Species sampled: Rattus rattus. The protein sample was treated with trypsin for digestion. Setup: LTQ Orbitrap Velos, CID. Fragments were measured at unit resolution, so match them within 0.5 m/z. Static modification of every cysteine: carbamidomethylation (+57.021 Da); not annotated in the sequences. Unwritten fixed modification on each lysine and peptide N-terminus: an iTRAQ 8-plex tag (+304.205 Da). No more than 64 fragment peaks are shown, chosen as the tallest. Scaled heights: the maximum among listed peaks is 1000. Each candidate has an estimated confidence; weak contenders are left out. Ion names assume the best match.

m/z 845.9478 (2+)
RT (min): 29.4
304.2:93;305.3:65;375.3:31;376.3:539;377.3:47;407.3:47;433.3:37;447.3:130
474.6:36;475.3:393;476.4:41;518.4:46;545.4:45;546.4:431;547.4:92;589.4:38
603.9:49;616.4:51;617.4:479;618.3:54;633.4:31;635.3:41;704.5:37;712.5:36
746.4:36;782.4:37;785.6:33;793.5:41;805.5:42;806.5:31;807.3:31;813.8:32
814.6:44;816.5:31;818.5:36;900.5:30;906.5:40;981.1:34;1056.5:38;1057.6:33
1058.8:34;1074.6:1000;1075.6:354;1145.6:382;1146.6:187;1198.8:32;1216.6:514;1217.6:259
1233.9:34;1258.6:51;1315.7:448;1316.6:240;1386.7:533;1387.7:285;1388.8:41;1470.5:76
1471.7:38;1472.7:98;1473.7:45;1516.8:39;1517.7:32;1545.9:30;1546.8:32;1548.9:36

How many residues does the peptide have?
The peptide has 14 residues.

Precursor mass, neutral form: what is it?
1689.881 Da, obtained as 2 × (m/z − 1.00728).

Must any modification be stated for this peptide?
No modifications to list.

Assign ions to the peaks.
304.2	y2
433.3	y3
633.4	y5
805.5	y7
906.5	y8
1074.6	y10
1145.6	y11
1216.6	y12
1315.7	y13
376.3	b1
475.3	b2
546.4	b3
617.4	b4
785.6	b6
1258.6	b11
1516.8	b13
1056.5	y10-H2O
447.3	a2
518.4	a3
589.4	a4
377.3	b1+i
476.4	b2+i
547.4	b3+i
618.3	b4+i
1075.6	y10+i
1146.6	y11+i
1217.6	y12+i
1316.6	y13+i
1517.7	b13+i

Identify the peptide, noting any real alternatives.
{"AVAAPATTAAEEER": "almost certain, 99%"}

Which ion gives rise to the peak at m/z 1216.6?
At m/z 1216.6 the ion is y12, which denotes the last 12 residues (AAPATTAAEEER), charge 1+.

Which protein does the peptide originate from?
Large neutral amino acids transporter small subunit 1 (Slc7a5, Q63016, Rattus norvegicus), residues 10 to 23.

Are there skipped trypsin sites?
Count: 0.